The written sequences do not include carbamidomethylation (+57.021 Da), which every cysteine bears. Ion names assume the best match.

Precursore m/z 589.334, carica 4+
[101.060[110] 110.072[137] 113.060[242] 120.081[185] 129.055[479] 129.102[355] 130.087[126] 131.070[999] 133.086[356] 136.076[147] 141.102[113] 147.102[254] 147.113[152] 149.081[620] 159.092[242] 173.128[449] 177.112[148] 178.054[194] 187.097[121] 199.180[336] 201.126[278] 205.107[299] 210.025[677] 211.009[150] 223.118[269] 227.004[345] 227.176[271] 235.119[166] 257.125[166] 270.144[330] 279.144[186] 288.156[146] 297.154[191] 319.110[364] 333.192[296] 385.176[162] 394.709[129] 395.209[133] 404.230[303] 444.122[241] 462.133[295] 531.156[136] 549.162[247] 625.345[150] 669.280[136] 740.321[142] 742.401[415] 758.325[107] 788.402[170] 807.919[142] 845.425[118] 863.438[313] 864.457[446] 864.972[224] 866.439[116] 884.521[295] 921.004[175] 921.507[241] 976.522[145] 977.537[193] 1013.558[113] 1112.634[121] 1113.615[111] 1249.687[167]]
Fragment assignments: 147.113 -> y1 | 884.521 -> y7 | 1013.558 -> y8 | 1112.634 -> y9 | 1249.687 -> y10 | 625.345 -> y10 2+ | 742.401 -> y12 2+ | 807.919 -> y13 2+ | 864.457 -> y14 2+ | 921.004 -> y15 2+ | 977.537 -> y16 2+ | 201.126 -> b2 | 288.156 -> b3 | 129.102 -> y1-H2O | 130.087 -> y1-NH3 | 270.144 -> b3-H2O | 173.128 -> a2 | 110.072 -> H immonium | 921.507 -> y15 2+ 13C
Leading candidate: LSSLIILMPHHVEPLERLEK - 99%
PTMs: none
Formula: C107H180N28O29S
Backbone bonds with an ion: 12 of 19
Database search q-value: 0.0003
Source protein: Serpin H1 (SERPINH1, P50454)
Protein positions: 264-283
Organism: Homo sapiens
Neutral mass: 2353.307 Da
Order taken from the database: L1-S2, P9-H10, P14-E19

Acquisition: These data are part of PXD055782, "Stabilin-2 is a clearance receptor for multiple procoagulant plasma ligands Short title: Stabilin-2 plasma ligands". This sample is of Homo sapiens origin. Recorded for this sample: material: cultured cells incubated with human plasma; treatment: human plasma and biotin (TurboID proximity labeling); extract: streptavidin pull-down of biotinylated proteins. Digest: trypsin. The spectra come from Q Exactive, and fragmentation was by HCD.